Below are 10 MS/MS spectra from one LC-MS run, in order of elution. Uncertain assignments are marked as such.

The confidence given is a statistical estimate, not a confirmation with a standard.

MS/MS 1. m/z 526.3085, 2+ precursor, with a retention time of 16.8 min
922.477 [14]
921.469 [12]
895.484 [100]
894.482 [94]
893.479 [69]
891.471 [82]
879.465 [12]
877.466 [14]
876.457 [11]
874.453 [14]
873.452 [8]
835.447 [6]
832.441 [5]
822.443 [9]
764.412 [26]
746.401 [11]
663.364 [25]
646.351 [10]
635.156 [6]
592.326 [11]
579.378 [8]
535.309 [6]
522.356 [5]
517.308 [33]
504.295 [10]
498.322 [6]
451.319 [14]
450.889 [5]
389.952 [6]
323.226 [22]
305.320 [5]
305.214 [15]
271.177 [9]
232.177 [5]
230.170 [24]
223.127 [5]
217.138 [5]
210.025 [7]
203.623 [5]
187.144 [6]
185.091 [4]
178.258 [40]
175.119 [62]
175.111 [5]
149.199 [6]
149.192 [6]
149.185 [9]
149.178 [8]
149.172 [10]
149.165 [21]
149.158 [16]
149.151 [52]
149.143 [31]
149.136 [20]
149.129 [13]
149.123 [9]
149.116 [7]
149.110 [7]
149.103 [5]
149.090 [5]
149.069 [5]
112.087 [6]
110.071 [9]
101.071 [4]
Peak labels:
mz,ion
175.119,y1 +R
517.308,y5
646.351,y6 +E
535.309,b2 +(tmtpro)-TE
592.326,b3 +G
663.364,b4 +A
764.412,b5 +T
271.177,y2-NH3
746.401,b5-H2O
112.087,Imm-R-NH3
305.214,whole tag
Peptide call: (tmtpro)-TEGATLR
Conf.: 0.85
Alternatives: something else, 0.15

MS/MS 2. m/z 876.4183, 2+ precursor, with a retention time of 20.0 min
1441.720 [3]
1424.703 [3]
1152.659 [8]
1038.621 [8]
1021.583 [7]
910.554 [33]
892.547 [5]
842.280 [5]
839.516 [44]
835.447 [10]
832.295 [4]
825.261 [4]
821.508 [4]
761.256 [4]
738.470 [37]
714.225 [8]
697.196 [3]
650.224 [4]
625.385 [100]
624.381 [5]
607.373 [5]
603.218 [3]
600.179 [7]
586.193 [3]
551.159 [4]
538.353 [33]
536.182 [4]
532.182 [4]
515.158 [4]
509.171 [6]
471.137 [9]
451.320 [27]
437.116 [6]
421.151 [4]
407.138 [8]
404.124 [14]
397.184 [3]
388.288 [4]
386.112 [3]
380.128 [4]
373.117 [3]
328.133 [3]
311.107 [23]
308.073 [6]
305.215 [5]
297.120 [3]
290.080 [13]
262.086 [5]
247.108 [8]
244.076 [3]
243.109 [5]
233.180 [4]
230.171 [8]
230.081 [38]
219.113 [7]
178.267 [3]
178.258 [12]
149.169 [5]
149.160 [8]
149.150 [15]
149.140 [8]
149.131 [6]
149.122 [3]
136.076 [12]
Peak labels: no ion series assigned
Peptide call: unknown

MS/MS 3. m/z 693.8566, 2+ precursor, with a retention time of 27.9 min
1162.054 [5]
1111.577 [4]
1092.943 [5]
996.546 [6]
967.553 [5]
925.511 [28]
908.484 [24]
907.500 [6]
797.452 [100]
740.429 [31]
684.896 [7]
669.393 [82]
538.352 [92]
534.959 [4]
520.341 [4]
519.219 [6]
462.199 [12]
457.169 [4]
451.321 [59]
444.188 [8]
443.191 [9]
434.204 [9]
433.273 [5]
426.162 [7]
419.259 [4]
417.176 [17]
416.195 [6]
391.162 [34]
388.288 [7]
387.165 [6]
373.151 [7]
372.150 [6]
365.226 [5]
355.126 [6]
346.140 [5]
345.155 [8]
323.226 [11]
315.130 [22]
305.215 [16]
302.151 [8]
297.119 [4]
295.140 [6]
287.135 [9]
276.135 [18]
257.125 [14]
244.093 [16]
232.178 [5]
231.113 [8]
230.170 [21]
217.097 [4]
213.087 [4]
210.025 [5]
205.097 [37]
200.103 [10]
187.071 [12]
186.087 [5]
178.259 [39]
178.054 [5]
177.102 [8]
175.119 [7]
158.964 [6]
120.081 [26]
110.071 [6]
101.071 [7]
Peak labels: no ion series assigned
Peptide call: no reliable match

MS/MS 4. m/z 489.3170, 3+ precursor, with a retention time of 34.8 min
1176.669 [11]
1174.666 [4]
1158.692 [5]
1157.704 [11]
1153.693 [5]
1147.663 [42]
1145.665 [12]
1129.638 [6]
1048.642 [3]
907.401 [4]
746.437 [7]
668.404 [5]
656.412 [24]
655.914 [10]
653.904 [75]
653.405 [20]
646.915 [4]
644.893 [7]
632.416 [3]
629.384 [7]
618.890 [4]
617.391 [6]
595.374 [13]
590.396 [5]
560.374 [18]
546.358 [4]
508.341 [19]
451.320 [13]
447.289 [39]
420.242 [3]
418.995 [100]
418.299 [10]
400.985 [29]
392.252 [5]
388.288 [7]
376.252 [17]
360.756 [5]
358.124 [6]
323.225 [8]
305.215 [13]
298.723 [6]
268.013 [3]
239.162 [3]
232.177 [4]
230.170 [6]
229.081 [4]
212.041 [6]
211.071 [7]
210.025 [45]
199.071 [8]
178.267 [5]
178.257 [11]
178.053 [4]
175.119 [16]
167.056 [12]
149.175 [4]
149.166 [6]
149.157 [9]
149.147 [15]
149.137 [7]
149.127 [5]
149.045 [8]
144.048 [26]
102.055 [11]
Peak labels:
mz,ion
175.119,y1 +R
360.756,y3 2+ +IK(tmtpro)
1048.642,y6 +QAE
418.299,b1 +(tmtpro)-L
546.358,b2 +Q
617.391,b3 +A
746.437,b4 +E
590.396,y2-NH3
102.055,Imm-E
305.215,whole tag
Peptide call: (tmtpro)-LQAEIK(tmtpro)R
Conf.: 0.50
Alternatives: something else, 0.50

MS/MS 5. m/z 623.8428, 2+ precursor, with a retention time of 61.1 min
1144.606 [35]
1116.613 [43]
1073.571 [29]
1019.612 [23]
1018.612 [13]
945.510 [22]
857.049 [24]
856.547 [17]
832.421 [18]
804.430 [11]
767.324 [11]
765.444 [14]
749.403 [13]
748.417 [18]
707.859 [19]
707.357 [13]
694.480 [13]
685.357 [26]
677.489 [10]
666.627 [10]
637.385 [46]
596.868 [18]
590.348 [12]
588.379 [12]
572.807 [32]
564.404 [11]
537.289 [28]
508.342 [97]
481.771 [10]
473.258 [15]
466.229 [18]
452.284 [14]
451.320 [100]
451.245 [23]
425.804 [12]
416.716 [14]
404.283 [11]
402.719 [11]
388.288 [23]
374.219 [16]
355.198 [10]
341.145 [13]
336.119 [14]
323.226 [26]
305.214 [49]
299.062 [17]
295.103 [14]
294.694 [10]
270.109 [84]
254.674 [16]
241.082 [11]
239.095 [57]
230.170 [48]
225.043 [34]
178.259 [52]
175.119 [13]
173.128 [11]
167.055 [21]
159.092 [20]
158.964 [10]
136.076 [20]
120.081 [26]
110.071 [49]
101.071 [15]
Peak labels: no ion series assigned
Peptide call: none found

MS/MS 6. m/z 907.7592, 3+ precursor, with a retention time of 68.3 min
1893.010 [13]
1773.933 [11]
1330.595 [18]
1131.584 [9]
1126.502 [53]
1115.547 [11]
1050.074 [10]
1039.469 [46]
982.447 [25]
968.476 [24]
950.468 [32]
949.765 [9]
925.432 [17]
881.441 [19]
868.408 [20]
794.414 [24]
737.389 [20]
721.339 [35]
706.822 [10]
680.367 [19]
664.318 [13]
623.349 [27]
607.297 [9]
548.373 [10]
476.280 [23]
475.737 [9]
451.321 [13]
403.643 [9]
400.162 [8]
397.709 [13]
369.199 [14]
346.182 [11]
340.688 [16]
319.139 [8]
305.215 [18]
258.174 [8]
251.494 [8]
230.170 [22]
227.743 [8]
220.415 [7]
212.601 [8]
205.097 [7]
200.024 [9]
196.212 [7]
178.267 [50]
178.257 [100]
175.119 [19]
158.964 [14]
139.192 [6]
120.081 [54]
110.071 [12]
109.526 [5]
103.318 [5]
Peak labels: no ion series assigned
Peptide call: not identified

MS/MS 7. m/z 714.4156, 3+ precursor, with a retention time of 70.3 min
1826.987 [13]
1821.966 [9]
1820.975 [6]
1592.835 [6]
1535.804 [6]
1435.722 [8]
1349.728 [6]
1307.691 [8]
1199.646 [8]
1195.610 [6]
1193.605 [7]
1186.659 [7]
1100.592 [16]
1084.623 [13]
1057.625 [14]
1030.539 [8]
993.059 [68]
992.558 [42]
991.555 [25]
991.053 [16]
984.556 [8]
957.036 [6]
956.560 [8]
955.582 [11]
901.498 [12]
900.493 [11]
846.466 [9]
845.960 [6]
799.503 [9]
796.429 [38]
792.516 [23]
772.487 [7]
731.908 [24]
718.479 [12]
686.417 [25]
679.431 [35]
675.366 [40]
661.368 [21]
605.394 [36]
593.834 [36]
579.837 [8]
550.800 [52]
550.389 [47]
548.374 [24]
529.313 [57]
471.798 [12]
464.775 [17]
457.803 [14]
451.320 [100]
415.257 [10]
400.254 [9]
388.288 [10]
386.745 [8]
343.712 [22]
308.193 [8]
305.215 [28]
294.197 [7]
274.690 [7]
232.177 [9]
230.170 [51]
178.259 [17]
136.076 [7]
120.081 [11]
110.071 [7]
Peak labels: no ion series assigned
Peptide call: not identified

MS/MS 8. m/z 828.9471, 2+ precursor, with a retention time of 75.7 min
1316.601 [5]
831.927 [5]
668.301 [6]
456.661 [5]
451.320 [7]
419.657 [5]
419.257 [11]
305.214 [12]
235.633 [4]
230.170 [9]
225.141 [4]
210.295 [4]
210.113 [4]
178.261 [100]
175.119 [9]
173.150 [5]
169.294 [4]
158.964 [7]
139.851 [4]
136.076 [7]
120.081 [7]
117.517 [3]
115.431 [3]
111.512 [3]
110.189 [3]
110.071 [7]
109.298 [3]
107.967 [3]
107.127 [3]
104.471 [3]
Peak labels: no ion series assigned
Peptide call: not identified

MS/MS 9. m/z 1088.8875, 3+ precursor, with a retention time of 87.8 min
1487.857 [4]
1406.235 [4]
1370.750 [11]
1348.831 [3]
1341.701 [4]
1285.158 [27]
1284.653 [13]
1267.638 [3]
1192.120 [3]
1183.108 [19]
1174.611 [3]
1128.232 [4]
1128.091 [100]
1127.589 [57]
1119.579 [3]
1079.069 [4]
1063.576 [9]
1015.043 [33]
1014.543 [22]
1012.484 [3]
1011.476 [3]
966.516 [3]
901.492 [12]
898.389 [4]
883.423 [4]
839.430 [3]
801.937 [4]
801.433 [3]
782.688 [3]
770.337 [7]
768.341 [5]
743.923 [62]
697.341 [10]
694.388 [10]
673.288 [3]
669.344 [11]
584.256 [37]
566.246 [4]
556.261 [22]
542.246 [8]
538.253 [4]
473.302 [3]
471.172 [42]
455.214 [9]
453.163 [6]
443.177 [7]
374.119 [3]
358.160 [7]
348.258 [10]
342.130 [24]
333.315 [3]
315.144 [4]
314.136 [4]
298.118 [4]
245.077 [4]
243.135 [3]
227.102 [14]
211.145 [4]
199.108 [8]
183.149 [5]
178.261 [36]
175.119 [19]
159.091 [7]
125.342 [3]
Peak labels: no ion series assigned
Peptide call: unidentified

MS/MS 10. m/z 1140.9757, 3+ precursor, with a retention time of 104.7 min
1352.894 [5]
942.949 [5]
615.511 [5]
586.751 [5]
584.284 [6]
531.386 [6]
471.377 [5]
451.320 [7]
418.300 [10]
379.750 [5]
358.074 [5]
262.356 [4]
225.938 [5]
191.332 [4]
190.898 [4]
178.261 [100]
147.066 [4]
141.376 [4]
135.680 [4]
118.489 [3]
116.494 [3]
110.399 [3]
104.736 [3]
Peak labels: no ion series assigned
Peptide call: unassigned

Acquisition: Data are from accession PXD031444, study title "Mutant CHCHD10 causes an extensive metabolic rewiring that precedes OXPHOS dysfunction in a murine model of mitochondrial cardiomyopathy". Organism(s): Mus musculus. Digestion: trypsin. Instrument used: Orbitrap Fusion Lumos. Fragmentation used: HCD.